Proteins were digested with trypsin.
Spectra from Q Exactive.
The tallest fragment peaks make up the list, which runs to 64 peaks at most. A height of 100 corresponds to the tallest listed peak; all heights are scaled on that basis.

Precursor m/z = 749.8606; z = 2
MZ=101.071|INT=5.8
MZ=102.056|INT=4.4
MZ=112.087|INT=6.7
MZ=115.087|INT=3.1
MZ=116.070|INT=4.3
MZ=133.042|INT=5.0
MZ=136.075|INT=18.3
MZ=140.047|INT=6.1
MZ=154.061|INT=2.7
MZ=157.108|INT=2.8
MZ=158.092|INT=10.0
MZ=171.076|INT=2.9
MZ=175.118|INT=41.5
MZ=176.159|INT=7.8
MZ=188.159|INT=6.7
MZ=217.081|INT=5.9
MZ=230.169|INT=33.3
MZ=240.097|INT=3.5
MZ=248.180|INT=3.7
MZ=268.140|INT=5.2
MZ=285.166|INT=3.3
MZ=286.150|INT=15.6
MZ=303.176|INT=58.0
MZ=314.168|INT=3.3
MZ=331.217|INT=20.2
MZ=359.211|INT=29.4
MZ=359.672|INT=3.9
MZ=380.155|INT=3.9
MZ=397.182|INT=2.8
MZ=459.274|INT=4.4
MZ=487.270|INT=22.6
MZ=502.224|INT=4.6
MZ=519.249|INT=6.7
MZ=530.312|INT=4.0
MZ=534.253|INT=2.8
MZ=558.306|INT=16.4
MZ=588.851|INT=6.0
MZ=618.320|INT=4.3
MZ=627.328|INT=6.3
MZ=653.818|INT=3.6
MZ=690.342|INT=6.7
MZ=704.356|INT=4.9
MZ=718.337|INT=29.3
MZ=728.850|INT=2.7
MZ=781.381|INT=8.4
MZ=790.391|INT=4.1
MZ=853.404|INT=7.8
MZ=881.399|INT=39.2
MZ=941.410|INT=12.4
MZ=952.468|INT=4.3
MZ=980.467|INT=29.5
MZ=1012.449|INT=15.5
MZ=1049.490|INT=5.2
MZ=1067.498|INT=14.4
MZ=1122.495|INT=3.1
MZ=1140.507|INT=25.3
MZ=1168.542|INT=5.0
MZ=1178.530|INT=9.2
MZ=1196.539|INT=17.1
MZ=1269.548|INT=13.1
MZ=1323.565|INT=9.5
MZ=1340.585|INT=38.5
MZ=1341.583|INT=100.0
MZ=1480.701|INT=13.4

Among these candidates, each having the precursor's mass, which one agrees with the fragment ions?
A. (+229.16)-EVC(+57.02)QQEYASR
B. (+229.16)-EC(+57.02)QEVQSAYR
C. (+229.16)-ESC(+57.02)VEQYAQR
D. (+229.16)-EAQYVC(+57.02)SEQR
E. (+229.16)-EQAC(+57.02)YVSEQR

The answer is E. Match counts for b and y ions: 5 for A, 5 for B, 5 for C, 10 for D and 16 for E.

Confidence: almost certain
Peaks accounted for: 101.071 Imm-Q; 102.056 Imm-E; 112.087 Imm-R-NH3; 133.042 Imm-C(cam); 136.075 Imm-Y; 157.108 y1-H2O+; 158.092 y1-NH3+; 175.118 y1+; 217.081 internal-SE; 230.169 whole tag; 285.166 y2-H2O+; 286.150 y2-NH3+; 303.176 y2+; 331.217 a1+; 359.211 b1+; 459.274 a2+; 487.270 b2+; 502.224 y4-NH3+; 519.249 y4+; 530.312 a3+; 558.306 b3+; 618.320 y5+; 690.342 a4+; 718.337 b4+; 781.381 y6+; 853.404 a5+; 881.399 b5+; 941.410 y7+; 952.468 a6+; 980.467 b6+; 1012.449 y8+; 1049.490 b7-H2O+; 1067.498 b7+; 1122.495 y9-H2O+; 1140.507 y9+; 1168.542 a8+; 1178.530 b8-H2O+; 1196.539 b8+